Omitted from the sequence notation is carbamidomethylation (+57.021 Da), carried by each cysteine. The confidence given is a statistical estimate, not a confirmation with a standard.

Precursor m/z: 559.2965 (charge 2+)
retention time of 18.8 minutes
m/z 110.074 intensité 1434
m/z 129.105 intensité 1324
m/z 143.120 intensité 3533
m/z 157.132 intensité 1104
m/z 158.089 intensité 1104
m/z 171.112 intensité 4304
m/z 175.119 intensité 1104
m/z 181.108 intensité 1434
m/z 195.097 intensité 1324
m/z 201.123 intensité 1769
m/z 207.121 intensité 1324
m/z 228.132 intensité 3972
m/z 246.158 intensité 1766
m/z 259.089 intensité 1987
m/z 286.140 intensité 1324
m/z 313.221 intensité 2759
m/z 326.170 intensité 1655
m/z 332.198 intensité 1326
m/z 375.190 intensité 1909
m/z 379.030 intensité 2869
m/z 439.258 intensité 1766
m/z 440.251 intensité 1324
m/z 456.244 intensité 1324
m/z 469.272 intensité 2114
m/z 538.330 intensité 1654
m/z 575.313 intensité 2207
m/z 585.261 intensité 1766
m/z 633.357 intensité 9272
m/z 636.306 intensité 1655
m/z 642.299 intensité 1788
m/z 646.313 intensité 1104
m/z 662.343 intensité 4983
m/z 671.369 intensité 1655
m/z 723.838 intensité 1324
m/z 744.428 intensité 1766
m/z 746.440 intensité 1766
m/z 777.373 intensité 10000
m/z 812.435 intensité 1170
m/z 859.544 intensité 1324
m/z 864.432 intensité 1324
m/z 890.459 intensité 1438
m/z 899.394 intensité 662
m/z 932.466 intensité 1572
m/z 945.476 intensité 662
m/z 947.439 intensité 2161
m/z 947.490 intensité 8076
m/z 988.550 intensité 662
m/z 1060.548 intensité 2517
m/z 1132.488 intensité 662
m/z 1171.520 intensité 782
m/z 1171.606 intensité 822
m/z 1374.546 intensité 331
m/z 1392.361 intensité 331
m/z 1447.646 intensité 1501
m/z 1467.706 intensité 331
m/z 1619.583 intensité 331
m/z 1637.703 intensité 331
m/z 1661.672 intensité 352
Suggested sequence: GLGLDSSIEAR
Certainty: weak, 50%
Next best: GLGLDSSLEAR (weak, 50%)
Marked peaks (top candidate): 143.120 -> a2, 171.112 -> b2, 175.119 -> y1, 228.132 -> b3, 246.158 -> y2, 286.140 -> GLD internal, 456.244 -> b5, 575.313 -> y5, 662.343 -> y6, 777.373 -> y7, 890.459 -> y8, 947.490 -> y9, 1060.548 -> y10

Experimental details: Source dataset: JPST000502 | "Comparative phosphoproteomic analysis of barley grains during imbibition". Recorded for this sample: organism: Hordeum vulgare; strain: Golden Promise; material: embryo; extract: phosphopeptide enrichment (HAMMOC, titania). Proteins were proteolysed with trypsin. Mass spectrometer used: TripleTOF 5600.